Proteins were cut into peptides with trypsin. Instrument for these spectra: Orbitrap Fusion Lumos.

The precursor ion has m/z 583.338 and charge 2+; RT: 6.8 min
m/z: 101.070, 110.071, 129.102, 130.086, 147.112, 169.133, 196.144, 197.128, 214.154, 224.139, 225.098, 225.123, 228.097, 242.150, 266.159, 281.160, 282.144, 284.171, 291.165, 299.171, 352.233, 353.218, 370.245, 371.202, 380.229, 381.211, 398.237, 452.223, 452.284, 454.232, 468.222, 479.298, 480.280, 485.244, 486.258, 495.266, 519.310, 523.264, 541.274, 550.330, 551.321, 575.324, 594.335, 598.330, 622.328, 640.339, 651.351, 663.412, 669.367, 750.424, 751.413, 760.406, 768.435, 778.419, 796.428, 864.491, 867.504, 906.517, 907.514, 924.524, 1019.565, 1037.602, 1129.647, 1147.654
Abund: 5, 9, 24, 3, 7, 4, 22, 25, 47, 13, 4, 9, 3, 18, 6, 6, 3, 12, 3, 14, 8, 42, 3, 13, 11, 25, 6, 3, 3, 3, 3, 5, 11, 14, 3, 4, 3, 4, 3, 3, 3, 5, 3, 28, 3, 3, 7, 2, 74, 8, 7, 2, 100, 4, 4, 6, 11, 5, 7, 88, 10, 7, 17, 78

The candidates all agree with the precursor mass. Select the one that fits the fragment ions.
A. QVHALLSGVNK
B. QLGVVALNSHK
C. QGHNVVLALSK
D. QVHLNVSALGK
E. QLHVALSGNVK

Select B (QLGVVALNSHK).

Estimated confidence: 99%
Peak labels:
a1: 101.070
immonium H: 110.071
y1-18: 129.102
y1-17: 130.086
y1: 147.112
a2: 214.154
b2-18: 224.139
SH internal: 225.098
b2-17: 225.123
b2: 242.150
y2-18: 266.159
b3-18: 281.160
b3-17: 282.144
y2: 284.171
b3: 299.171
a4: 370.245
y3: 371.202
b4-18: 380.229
b4-17: 381.211
b4: 398.237
LNSH internal: 452.223
y4-17: 468.222
b5-18: 479.298
b5-17: 480.280
y4: 485.244
y10^2+: 519.310
b6-18: 550.330
b6-17: 551.321
y5: 598.330
y6-18: 651.351
b7-18: 663.412
y6: 669.367
y7-18: 750.424
y7-17: 751.413
y7: 768.435
b9-18: 864.491
y8: 867.504
y9-18: 906.517
y9: 924.524
b10: 1019.565
y10: 1037.602